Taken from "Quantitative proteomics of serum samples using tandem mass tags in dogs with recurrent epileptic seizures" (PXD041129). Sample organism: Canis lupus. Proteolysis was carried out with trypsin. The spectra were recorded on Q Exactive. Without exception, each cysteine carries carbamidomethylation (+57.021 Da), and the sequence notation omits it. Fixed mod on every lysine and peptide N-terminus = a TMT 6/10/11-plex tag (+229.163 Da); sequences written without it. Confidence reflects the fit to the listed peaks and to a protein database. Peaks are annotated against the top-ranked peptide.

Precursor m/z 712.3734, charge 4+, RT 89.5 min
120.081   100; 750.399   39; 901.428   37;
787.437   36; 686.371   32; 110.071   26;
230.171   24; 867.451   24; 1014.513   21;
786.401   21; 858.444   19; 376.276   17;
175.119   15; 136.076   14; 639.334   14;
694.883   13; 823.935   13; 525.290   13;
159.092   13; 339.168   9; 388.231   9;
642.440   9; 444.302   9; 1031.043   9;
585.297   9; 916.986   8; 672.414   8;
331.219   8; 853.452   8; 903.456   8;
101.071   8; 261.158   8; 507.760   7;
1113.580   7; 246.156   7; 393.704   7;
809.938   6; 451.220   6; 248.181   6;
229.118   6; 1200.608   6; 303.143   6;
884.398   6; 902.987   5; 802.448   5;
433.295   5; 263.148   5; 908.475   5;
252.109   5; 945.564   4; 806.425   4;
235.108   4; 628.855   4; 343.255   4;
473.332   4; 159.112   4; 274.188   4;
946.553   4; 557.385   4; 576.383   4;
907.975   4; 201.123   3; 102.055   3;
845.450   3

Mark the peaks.
175.119 → y1
274.188 → y2
388.231 → y3
525.290 → y4
263.148 → y4²⁺
639.334 → y5
786.401 → y6
393.704 → y6²⁺
901.428 → y7
451.220 → y7²⁺
1014.513 → y8
507.760 → y8²⁺
1113.580 → y9
1200.608 → y10
331.219 → b1
444.302 → b2
557.385 → b3
672.414 → b4
787.437 → b5
628.855 → b9²⁺
686.371 → b10²⁺
750.399 → b11²⁺
823.935 → b12²⁺
867.451 → b13²⁺
916.986 → b14²⁺
1031.043 → b16²⁺
884.398 → y7-NH3
907.975 → b14-H2O²⁺
908.475 → b14-NH3²⁺
201.123 → internal-LD-CO
229.118 → internal-LD
235.108 → internal-FS
252.109 → internal-NH
101.071 → immonium Q
102.055 → immonium E
110.071 → immonium H
120.081 → immonium F
230.171 → intact tag

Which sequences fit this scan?
TILDDLRAEDQFSVIDFNHNVR
Certainty: almost certain

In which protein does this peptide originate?
Inter-alpha-trypsin inhibitor heavy chain 2 (ITIH2, A0A8C0LRI0), residues 335 to 356; number of other genes with the same peptide: 2.